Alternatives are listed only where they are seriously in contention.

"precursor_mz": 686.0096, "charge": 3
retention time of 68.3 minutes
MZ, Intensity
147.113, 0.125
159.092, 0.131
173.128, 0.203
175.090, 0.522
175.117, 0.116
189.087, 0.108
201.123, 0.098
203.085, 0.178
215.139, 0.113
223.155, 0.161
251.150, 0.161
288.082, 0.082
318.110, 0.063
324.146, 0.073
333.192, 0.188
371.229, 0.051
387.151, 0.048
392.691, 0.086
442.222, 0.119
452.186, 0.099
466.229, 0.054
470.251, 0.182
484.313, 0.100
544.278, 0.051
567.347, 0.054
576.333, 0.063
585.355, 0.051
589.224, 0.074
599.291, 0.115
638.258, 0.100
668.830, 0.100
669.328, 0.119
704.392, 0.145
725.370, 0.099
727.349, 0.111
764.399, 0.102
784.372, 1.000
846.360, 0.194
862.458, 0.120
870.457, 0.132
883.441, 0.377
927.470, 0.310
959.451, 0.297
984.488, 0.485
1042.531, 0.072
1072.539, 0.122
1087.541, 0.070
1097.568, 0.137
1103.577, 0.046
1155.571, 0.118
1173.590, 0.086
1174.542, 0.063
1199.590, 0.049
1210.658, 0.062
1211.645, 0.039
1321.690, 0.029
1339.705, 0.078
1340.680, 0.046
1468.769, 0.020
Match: AMDDGVKELLTVGQEHWK 99%
Error: -1.2 ppm
Explained intensity: 74%
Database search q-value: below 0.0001
Protein match: Sorting nexin-9 (Snx9, Q91VH2)
Taxon: Mus musculus
Stretches of unproven order: A1-M2, D4-V6
Fragment annotation: y1 (147.11) | immonium W (159.09) | internal TV-CO (173.13) | a2 (175.09) | internal TV (201.12) | b2 (203.09) | internal LT (215.14) | internal DDG (288.08) | b3 (318.11) | internal HW (324.15) | y2 (333.19) | internal KEL (371.23) | internal DDGV (387.15) | y6++ (392.69) | y7++ (442.22) | internal GQEH (452.19) | y3 (470.25) | internal KELL (484.31) | b6 (589.22) | y4 (599.29) | y5 (727.35) | y6 (784.37) | b8 (846.36) | y7 (883.44) | y16++ (927.47) | b9 (959.45) | y8 (984.49) | b10 (1072.54) | y9 (1097.57) | b11-H2O (1155.57) | b11 (1173.59) | y10 (1210.66) | y11-H2O (1321.69) | y11 (1339.71)

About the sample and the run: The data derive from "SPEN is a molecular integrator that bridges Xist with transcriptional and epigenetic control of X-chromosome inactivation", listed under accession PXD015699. Taxon: Mus musculus. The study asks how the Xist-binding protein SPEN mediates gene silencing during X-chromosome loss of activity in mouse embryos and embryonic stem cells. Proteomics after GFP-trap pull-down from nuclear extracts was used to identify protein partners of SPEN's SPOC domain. Nuclear extracts from 50 million cells, sonication and Benzonase digestion, overnight GFP-trap magnetic agarose immunoprecipitation, five washes. Digested with trypsin. Acquisition: HCD on Q Exactive HF-X.